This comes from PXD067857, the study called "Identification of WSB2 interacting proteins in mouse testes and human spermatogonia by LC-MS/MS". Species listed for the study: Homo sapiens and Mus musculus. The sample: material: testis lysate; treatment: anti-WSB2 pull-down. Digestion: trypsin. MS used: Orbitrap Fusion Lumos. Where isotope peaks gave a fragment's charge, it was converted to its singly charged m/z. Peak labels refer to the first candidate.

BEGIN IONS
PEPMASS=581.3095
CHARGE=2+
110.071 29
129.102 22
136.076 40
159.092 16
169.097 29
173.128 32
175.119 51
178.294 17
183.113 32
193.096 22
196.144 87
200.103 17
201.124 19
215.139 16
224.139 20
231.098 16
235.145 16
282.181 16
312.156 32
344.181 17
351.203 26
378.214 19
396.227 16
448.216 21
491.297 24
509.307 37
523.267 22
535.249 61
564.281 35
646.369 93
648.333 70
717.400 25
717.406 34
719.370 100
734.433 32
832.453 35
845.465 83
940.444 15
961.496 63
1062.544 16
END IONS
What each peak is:
| m/z | ion |
|---|---|
| 175.119 | y(1) |
| 448.216 | y(4) |
| 535.249 | y(5) |
| 648.333 | y(6) |
| 719.370 | y(7) |
| 832.453 | y(8) |
| 961.496 | y(9) |
| 1062.544 | y(10) |
| 201.124 | b(2) |
| 523.267 | y(10)-NH3++ |
| 183.113 | b(2)-H2O |
| 312.156 | b(3)-H2O |
| 173.128 | a(2) |
| 231.098 | internal TE |
| 344.181 | internal TEL |
Peptide call: VTELALSASDR
Reliability: very high
Elemental formula: C48H84N14O19
Theoretical neutral mass: 1160.6037 Da
Intensity explained: 43%
Bond coverage: 8 of 10
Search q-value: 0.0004
From protein: DNA-dependent protein kinase catalytic subunit (Prkdc, P97313)
Protein positions: 912-922
Protein's organism: Mus musculus
Observed mass: 1160.604 Da